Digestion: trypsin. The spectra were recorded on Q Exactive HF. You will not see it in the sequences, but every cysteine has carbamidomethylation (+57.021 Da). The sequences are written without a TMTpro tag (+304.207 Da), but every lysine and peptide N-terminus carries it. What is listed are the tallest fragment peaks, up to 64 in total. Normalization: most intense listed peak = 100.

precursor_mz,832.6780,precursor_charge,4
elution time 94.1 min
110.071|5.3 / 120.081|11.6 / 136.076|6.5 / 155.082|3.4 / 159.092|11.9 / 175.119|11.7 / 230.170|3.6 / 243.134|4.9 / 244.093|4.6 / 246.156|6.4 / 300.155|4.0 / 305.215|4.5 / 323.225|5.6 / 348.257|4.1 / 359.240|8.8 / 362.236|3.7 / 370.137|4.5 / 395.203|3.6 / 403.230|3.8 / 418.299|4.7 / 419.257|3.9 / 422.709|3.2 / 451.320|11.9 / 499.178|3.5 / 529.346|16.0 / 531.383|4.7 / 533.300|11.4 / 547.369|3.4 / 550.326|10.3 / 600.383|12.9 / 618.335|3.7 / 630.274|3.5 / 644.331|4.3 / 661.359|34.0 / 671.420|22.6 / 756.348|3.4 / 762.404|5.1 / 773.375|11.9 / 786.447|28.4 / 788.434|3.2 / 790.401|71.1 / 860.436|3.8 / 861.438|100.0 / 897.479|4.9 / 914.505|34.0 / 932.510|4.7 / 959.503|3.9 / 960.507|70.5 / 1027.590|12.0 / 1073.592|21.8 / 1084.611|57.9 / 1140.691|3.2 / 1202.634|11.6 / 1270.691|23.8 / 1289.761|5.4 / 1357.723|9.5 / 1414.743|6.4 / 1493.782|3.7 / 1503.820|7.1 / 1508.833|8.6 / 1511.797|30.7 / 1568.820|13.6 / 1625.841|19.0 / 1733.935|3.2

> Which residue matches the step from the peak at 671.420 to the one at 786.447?
A gap of 115.027 fits aspartate (D), residue mass 115.027.

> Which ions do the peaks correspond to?
175.119: y1
246.156: y2
359.240: y3
529.346: y5
600.383: y6
671.420: y7
786.447: y8
914.505: y9
1027.590: y10
1084.611: y11
1270.691: y12
1357.723: y13
1414.743: y14
1511.797: y15
1568.820: y16
1625.841: y17
362.236: b1
419.257: b2
533.300: b3
661.359: b4
790.401: b5
861.438: b6
960.507: b7
1073.592: b8
1202.634: b9
897.479: y9-NH3
1493.782: y15-H2O
644.331: b4-NH3
773.375: b5-NH3
762.404: a5
932.510: a7
155.082: int GP
243.134: int IE
244.093: int QD
300.155: int EAV
159.092: imm W
305.215: tag ion

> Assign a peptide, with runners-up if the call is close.
* GGNQEAVIEGSGGELGGPGSWGLQDAAGLLAR (99%)

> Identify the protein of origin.
Aspartate beta-hydroxylase domain containing 1 (Asphd1, D3ZWE1), residues 4 to 35.

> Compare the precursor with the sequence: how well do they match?
A theoretical m/z of 832.6777 puts the error at +0.4 ppm.